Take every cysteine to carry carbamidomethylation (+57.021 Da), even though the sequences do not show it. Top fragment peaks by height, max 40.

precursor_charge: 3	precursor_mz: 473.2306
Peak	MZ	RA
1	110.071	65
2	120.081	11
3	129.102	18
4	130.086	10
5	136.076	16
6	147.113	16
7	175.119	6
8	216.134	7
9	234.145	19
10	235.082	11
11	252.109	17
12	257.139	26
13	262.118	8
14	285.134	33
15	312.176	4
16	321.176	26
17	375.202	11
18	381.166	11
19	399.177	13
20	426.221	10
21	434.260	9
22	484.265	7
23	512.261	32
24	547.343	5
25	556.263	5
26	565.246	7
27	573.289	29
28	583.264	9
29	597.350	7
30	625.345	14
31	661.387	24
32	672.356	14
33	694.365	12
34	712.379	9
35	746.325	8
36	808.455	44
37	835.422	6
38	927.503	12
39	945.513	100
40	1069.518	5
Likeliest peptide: NHPSFYVFNHR (high)
Calculated mass: 1416.6687 Da
Precursor error: +0.9 ppm
Cleavages seen: 8 of 10
Measured neutral mass: 1416.670 Da
Order not shown by the fragments: N1-H2, S4-F5
Peak identities:
- 110.071: imm(H)
- 573.289: y_4
- 252.109: b_2
- 136.076: imm(Y)
- 672.356: y_5
- 399.177: FNH internal
- 120.081: imm(F)
- 235.082: b_2-NH3
- 426.221: y_3
- 583.264: b_5
- 746.325: b_6
- 565.246: b_5-H2O
- 175.119: y_1
- 835.422: y_6
- 1069.518: y_8
- 556.263: y_4-NH3
- 312.176: y_2

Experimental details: The peptides result from digestion with trypsin. Note that the instrument was Orbitrap Fusion Lumos.